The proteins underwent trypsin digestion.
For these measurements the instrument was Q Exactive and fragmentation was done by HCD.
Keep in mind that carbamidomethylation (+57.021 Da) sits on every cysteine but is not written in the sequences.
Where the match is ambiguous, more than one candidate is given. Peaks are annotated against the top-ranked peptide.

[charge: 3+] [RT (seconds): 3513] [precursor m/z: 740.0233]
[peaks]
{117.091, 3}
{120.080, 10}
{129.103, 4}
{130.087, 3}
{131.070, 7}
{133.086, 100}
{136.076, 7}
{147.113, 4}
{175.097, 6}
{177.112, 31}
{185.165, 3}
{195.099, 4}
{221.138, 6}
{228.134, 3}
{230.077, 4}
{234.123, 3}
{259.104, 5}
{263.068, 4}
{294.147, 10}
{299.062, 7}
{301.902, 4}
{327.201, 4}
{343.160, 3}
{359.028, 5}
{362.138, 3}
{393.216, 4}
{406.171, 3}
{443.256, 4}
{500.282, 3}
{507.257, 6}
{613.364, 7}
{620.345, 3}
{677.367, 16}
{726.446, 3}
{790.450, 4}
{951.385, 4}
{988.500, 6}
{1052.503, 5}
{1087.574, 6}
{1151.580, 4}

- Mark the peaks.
  immonium F at 120.080, y1-18 at 129.103, y1-17 at 130.087, immonium Y at 136.076, y1 at 147.113, b3 at 259.104, y2 at 294.147, int. NLV at 327.201, int. DNL at 343.160, int. VDM(+15.99) at 362.138, y3 at 393.216, b4 at 406.171, y4 at 507.257, y6-64 at 613.364, y5 at 620.345, y6 at 677.367, y7-64 at 726.446, y7 at 790.450, b9-17 at 951.385, y9 at 1052.503, y10-64 at 1087.574, y10 at 1151.580

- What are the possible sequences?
  GSNFGYDNLVVDM(+15.99)LGINVM(+15.99)K
Reliability: 99%
Runners-up: none

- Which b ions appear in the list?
  b3 and b4.

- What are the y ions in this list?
  y1, y2, y3, y4, y5, y6, y7, y9 and y10.